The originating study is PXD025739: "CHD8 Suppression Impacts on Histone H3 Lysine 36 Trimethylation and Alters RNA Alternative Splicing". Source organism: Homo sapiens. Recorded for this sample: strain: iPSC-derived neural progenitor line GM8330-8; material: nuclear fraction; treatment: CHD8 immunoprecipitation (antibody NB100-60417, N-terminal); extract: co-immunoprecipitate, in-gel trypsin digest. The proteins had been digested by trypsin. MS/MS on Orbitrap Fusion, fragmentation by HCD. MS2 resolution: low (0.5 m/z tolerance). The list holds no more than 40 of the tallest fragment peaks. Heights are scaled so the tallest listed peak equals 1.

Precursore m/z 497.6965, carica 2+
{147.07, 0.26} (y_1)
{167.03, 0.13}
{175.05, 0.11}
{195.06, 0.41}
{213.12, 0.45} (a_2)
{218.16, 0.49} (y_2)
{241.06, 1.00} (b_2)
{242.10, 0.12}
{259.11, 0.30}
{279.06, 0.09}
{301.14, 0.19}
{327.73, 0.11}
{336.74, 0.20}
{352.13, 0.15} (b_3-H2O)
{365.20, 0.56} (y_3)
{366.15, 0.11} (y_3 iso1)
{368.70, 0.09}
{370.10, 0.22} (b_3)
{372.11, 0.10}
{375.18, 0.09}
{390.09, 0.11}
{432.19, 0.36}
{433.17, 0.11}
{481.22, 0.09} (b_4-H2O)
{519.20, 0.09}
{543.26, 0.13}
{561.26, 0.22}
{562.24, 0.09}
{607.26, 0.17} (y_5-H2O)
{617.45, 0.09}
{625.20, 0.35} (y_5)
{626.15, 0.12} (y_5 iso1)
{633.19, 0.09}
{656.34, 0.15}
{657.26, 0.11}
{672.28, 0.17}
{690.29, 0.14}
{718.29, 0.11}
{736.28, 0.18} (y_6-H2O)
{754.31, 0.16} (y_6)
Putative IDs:
1. [Gln->pyro-Glu]-QEEEMM[Oxidation]AK | moderate
2. [Gln->pyro-Glu]-QEEEM[Oxidation]MAK | very low
Same sequence; the site is what is uncertain.
From protein: Myosin-9 (MYH9, P35579) | Species: Homo sapiens | Neutral mass: 993.378 Da